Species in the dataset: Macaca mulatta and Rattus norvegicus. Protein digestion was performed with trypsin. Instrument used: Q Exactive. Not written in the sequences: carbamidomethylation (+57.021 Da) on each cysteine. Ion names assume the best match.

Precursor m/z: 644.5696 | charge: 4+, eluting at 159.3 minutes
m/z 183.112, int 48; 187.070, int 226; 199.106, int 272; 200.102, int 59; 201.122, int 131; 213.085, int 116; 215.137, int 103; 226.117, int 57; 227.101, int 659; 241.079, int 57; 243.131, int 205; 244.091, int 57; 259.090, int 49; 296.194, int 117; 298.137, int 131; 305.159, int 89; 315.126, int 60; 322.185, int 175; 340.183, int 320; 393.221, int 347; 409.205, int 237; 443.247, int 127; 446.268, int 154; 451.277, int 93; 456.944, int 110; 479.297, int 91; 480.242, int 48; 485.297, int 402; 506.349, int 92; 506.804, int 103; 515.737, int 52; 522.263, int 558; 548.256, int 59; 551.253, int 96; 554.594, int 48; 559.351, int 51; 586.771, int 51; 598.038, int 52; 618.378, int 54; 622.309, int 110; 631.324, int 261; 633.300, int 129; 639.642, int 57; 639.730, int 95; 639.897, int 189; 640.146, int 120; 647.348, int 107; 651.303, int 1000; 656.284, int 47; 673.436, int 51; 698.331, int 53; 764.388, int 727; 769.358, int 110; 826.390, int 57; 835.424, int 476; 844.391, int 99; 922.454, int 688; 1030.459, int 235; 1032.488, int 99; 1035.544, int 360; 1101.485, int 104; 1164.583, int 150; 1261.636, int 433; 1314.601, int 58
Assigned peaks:
y2: 322.185
y3: 393.221
y4: 522.263
y5: 651.303
y6: 764.388
y7: 835.424
y8: 922.454
y9: 1035.544
y10: 1164.583
y11: 1261.636
y11²⁺: 631.324
b2: 201.122
b4: 443.247
b9: 844.391
b11: 1030.459
b15: 1314.601
y2-NH3: 305.159
y5-H2O: 633.300
y11-H2O²⁺: 622.309
b2-H2O: 183.112
b3-H2O: 296.194
b7-H2O: 698.331
b9-H2O: 826.390
EG internal: 187.070
PE-CO internal: 199.106
GAA internal: 200.102
LE-CO internal: 215.137
PE internal: 227.101
EE-H2O internal: 241.079
LE internal: 243.131
GEG internal: 244.091
EE internal: 259.090
APE internal: 298.137
EGAG internal: 315.126
PEL internal: 340.183
Peptide candidates: {"LSLESEGAGEGAAAAPELSALEEAFR": "99%"}
Molecular formula: C110H175N29O42
Calculated monoisotopic mass: 2574.2449 Da
Explained intensity: 75%
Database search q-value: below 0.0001
Residues whose order the peaks leave open: L1-S2, L3-E4, S5-G9, E10-G11, F25-R26